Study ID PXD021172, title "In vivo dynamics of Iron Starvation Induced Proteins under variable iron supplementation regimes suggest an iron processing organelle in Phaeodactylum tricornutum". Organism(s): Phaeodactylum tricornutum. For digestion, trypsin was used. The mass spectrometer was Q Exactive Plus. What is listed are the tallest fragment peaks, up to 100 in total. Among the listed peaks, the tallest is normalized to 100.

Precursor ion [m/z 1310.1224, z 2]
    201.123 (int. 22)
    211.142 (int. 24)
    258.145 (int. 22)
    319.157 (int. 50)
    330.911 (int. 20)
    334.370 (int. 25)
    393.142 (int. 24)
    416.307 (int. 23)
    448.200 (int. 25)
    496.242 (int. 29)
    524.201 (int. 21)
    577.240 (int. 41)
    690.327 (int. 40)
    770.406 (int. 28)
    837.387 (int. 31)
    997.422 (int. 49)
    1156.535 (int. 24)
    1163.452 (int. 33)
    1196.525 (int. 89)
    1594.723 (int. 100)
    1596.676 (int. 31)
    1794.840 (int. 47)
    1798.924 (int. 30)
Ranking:
1. ALTSM(+15.99)TGFSLGDILAQC(+57.02)FIEEGDK, probability 90%
Modifications: oxidation on M5 and carbamidomethylation on C17 | Molecular formula: C113H179N27O40S2 | Monoisotopic mass: 2618.2244 Da | Cleavages seen: 9 of 23 | From protein: Mpv17-like protein 2 (PTTT1_LOCUS23503, A0A8J9X502) | Order taken from the database: A1-F8, S9-L10, G11-L14, A15-Q16, G22-K24
Annotated peaks: 319.157 = y3+ +GDK; 448.200 = y4+ +E; 577.240 = y5+ +E; 690.327 = y6+ +I; 837.387 = y7+ +F; 997.422 = y8+ +C(+57.02); 1196.525 = y10+ +AQ; 1594.723 = y14+; 1794.840 = y16+ +SL; 201.123 = internal SL; 258.145 = internal SLG; 393.142 = internal SM(+15.99)TG